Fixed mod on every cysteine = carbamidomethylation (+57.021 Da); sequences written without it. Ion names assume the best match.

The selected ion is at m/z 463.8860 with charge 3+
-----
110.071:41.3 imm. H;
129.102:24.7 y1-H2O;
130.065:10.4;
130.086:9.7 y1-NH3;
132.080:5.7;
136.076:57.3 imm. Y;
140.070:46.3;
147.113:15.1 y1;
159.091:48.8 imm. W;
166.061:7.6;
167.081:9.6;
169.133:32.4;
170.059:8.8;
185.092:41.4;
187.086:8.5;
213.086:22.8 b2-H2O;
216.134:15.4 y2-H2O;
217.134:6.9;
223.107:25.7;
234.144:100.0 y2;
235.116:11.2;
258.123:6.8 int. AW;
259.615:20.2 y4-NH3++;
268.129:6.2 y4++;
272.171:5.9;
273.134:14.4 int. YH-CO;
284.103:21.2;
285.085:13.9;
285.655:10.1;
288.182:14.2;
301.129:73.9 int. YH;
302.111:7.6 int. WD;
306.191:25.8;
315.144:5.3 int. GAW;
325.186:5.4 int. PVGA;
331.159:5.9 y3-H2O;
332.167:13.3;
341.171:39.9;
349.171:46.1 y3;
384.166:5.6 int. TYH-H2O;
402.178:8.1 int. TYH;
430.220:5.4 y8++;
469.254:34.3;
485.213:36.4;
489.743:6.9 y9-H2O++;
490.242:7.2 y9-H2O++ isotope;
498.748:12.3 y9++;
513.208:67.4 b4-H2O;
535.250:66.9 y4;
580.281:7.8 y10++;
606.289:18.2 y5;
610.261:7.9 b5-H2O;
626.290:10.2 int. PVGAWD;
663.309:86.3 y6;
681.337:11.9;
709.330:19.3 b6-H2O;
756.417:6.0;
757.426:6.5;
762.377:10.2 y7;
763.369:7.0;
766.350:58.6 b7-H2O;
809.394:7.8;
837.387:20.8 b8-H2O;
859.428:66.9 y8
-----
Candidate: Q[+0.9840]TYHPVGAWDSK (99%)
Mods: deamidation on Q1
Elemental formula: C63H88N16O20
Theoretical neutral mass: 1388.6361 Da
Error: +0.1 ppm
Cleavages seen: 10 of 11
Protein: Lysozyme g-like protein 2 (LYG2, Q86SG7)
Location: 131-142
Protein's organism: Homo sapiens
Measured neutral mass: 1388.636 Da
Residues whose order the peaks leave open: Q1-T2

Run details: Organism(s): Homo sapiens. Enzyme used for proteolysis: trypsin. Precursor fragmentation: HCD.